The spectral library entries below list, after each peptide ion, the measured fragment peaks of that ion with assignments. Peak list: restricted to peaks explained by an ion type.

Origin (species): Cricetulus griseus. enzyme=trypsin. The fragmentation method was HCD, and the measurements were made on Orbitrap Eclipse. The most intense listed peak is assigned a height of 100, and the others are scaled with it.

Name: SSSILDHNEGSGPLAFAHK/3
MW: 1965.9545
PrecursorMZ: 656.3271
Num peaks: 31
157.061 19 b2-H2O
173.128 31 int. SI-CO
175.071 44 b2
201.123 21 int. SI
244.093 65 b3-H2O
262.104 16 b3
266.161 19 y2-H2O
284.172 42 y2
355.209 18 y3
357.177 27 b4-H2O
392.230 66 y7^2+
420.740 36 y8^2+
502.278 49 y4
573.315 87 y5
682.840 51 y13^2+
686.398 38 y6
740.354 39 b7
783.451 57 y7
788.389 26 y15-NH3^2+
796.895 100 y15^2+
840.474 40 y8
844.919 57 y16-NH3^2+
853.437 44 y16^2+
887.949 25 y17-H2O^2+
896.953 91 y17^2+
927.504 25 y9
940.469 23 y18^2+
983.450 21 b9
984.527 37 y10
1184.519 35 b12
1227.612 24 y12
Confidence in the match: 99%